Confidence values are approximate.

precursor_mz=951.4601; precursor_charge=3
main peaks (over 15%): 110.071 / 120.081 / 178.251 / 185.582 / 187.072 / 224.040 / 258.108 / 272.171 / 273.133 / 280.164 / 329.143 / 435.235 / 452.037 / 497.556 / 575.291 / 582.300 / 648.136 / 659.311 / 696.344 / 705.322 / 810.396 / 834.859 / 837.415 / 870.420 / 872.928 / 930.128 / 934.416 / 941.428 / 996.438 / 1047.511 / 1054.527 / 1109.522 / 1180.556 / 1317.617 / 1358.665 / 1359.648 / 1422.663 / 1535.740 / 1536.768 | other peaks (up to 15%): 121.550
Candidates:
1. HLNM(ox)TVAELFLDIHAIYEEQQGSR, carrying a sodium ion in place of a proton (+21.982 Da) at an undetermined site: 0.40
2. something unlisted: 0.60
Observed mass: 2851.358 Da
What each peak is: 110.071 H immonium, 120.081 F immonium, 575.291 y(5), 659.311 y(11)++, 930.128 precursor-CH4SO+++, 996.438 y(8), 1109.522 y(9), 1180.556 y(10), 1317.617 y(11), 1358.665 b(12)-CH4SO, 1422.663 b(12), 1535.740 b(13)

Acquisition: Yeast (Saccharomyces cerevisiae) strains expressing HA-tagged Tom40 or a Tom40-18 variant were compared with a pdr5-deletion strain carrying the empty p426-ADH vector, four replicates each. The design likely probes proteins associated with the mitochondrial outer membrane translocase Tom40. The sample: organism: Saccharomyces cerevisiae. Cleaved with trypsin. Fragment ions were generated by HCD.